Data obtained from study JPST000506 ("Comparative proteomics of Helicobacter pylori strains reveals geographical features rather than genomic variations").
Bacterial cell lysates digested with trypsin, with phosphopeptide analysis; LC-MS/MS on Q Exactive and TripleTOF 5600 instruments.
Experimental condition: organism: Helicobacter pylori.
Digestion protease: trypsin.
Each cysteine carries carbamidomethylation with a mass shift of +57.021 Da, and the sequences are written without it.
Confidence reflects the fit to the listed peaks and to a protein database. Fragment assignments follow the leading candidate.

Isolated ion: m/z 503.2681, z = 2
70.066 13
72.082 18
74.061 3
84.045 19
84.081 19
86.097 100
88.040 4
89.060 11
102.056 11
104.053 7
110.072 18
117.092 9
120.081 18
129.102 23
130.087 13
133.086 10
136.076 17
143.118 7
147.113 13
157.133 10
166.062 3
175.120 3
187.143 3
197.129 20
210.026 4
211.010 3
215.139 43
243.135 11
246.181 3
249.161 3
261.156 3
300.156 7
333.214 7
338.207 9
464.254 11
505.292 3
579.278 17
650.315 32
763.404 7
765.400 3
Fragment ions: {"86.097": "Imm-L/I", "215.139": "a2", "650.315": "y6", "129.102": "y1-18", "84.045": "Imm-E-18", "84.081": "Imm-K-17", "72.082": "Imm-V", "579.278": "y5", "147.113": "y1", "130.087": "y1-17", "243.135": "b2", "102.056": "a1", "464.254": "y4", "338.207": "b3-18", "300.156": "int LAD", "104.053": "Imm-M", "333.214": "y3", "763.404": "y7", "88.040": "Imm-D", "246.181": "y2"}
Rank 1: ELLADMSVK
Probability correct: 99%
Runners-up: n/a
Modifications: none
Molecular formula: C43H76N10O15S
Calculated monoisotopic mass: 1004.5212 Da
Intensity explained: 70%
Bond coverage: 7 of 8
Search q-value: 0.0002
Measured neutral mass: 1004.522 Da
Residues whose order the peaks leave open: E1-L2